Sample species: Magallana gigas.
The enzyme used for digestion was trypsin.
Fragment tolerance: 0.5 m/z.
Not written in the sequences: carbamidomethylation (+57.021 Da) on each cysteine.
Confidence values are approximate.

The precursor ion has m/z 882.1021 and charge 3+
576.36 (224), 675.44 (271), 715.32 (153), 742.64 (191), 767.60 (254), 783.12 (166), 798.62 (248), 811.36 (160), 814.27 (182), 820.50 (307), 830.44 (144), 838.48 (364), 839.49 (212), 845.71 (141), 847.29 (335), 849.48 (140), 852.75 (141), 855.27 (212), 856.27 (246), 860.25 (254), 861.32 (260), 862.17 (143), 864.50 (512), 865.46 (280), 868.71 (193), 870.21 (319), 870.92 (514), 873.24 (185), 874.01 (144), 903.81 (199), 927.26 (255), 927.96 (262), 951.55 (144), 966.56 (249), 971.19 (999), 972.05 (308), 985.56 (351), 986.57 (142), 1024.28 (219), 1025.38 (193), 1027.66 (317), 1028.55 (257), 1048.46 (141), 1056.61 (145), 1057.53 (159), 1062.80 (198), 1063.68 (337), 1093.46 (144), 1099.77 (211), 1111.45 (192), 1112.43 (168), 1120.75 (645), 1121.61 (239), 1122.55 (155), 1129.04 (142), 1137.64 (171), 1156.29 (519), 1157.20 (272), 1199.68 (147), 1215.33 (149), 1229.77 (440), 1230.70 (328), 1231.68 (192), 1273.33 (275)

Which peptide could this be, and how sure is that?
1. VSFADALSSGILDKESGEYVDNVTK - secure, 99%

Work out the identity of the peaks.
971.19 [y18++] | 1120.75 [y21++] | 1156.29 [y22++] | 1229.77 [y23++] | 838.48 [y7+] | 985.56 [b19++] | 1027.66 [y19++] | 820.50 [y23+++ or y7-H2O+] | 1273.33 [y24++] | 675.44 [y6+] | 767.60 [b15++] | 576.36 [y5+] | 1111.45 [y10+] | 742.64 [y13++] | 1112.43 [y10+ isotope] | 1048.46 [b11+]

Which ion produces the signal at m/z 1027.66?
The ion y19++ accounts for m/z 1027.66: the last 19 residues (LSSGILDKESGEYVDNVTK), charge 2+.

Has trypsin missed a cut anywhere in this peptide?
Yes; the enzyme missed 1, after K14.